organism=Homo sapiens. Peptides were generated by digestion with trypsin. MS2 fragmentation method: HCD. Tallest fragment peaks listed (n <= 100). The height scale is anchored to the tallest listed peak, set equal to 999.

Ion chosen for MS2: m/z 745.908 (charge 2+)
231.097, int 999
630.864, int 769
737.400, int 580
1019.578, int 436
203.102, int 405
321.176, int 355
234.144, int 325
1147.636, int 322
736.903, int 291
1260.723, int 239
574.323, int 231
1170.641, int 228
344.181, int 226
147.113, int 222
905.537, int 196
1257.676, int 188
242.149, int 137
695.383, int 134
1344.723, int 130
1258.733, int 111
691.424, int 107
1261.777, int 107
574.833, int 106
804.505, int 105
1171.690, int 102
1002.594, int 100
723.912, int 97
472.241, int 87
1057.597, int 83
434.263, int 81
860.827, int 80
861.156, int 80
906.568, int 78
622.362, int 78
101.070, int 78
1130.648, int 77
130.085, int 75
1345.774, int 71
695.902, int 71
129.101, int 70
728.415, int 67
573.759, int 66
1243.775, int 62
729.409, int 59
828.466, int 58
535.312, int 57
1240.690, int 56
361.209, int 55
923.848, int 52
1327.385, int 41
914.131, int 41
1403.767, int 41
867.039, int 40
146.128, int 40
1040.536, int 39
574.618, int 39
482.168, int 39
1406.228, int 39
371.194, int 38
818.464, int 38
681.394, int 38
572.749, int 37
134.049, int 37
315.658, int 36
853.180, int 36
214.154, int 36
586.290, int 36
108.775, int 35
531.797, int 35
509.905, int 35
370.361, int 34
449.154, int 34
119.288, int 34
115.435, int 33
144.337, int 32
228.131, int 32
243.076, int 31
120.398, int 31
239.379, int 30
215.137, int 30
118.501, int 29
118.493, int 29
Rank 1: TELQNTLRTLSSK
Certainty: high
Modified residues: none
Calculated monoisotopic mass: 1489.8100 Da
Backbone bonds with an ion: 11 of 12
Protein's organism: Homo sapiens
Stretches of unproven order: L7-R8
Peak identities:
immonium Q	101.07
y1-H2O	129.10
y1-NH3	130.09
y1	147.11
a2	203.10
int. LQ-CO	214.15
int. TL	215.14
b2	231.10
y2	234.14
int. LQ	242.15
y3	321.18
b3	344.18
int. ELQ	371.19
y4	434.26
b4	472.24
y5	535.31
y10++	574.32
b5	586.29
y11-NH3++	622.36
y11++	630.86
y12++	695.38
precursor-H2O++	736.90
precursor-NH3++	737.40
y7	804.51
y8	905.54
y9	1019.58
b9-NH3	1040.54
y10	1147.64
b10	1170.64
b11	1257.68
y11	1260.72
b12	1344.72